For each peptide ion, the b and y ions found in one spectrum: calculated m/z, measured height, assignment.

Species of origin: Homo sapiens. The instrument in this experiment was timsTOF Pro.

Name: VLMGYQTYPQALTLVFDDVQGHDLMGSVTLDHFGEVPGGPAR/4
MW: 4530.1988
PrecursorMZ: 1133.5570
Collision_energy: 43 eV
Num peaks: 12
401.222 100 b4
457.252 71 y5
564.285 30 b5
619.799 61 y12^2+
692.344 36 b6
782.416 42 y8
793.391 37 b7
839.437 90 y9
848.426 48 y17^2+
956.455 36 b8
1353.632 19 y26^2+
1579.819 66 b14

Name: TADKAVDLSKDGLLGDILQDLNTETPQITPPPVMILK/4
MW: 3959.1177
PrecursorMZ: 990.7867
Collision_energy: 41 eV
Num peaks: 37
288.119 44 b3
373.281 33 y3
399.251 12 y7^2+
407.719 4 b8^2+
447.778 60 y8^2+
498.302 59 y9^2+
572.796 55 b11^2+
586.320 24 b6
601.307 33 b12^2+
657.849 34 b13^2+
667.399 100 y12^2+
700.443 25 y6
701.346 22 b7
717.923 42 y13^2+
797.495 37 y7
800.415 62 b16^2+
814.430 32 b8
832.968 30 y15^2+
856.957 48 b17^2+
894.548 82 y8
901.463 36 b9
913.499 35 b18^2+
995.596 49 y9
1035.042 32 b20^2+
1091.584 36 b21^2+
1108.680 45 y10
1148.605 34 b22^2+
1199.129 50 b23^2+
1263.650 55 b24^2+
1314.174 23 b25^2+
1314.690 40 b13
1323.725 16 y24^2+
1333.791 15 y12
1408.778 4 y26^2+
1426.730 31 b27^2+
1533.796 31 b29^2+
1599.822 19 b16

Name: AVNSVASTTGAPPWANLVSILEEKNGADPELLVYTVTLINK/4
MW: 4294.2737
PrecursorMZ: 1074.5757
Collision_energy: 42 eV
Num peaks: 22
261.156 60 y2
372.188 30 b4
374.240 51 y3
471.256 33 b5
476.279 69 y8^2+
487.324 20 y4
525.813 58 y9^2+
588.372 32 y5
687.440 17 y6
703.419 47 y12^2+
730.373 40 b8
751.945 49 y13^2+
788.488 39 y7
831.421 24 b9
873.488 35 y16^2+
888.442 36 b10
951.551 100 y8
959.479 52 b11
1050.619 72 y9
1056.532 37 b12
1163.703 43 y10
1180.141 35 y21^2+

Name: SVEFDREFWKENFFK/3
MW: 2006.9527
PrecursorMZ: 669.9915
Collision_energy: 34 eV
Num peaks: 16
294.181 58 y2
441.250 64 y3
555.293 64 y4
573.293 75 y8^2+
662.820 74 b10^2+
684.335 62 y5
734.347 31 b6
784.362 44 b12^2+
812.430 63 y6
846.912 100 y12^2+
857.897 73 b13^2+
911.433 79 y13^2+
931.431 43 b14^2+
960.968 66 y14^2+
998.509 19 y7
1010.458 70 b8

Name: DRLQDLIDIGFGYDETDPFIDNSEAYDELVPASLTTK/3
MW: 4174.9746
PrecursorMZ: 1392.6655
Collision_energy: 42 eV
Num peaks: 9
549.324 57 y5
717.414 81 y7
816.483 100 y8
969.500 82 b8
1105.547 100 y20^2+
1173.636 66 y11
1536.779 12 y14
1547.706 100 y28^2+
1621.786 27 b14

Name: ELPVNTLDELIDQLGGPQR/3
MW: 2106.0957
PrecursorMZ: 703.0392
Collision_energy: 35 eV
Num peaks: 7
400.230 100 y3
457.252 44 y4
514.273 74 y5
627.357 61 y6
755.416 53 y7
870.443 31 y8
1011.499 68 b9

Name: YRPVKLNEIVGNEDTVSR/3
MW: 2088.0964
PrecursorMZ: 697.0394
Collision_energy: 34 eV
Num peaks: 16
320.172 72 b2
361.219 39 y3
500.782 82 b8^2+
516.293 61 b4
557.324 72 b9^2+
577.294 69 y5
644.388 7 b5
706.337 50 y6
757.472 54 b6
820.380 100 y7
836.947 75 y15^2+
871.515 7 b7
877.401 91 y8
885.473 54 y16^2+
976.469 45 y9
1000.557 27 b8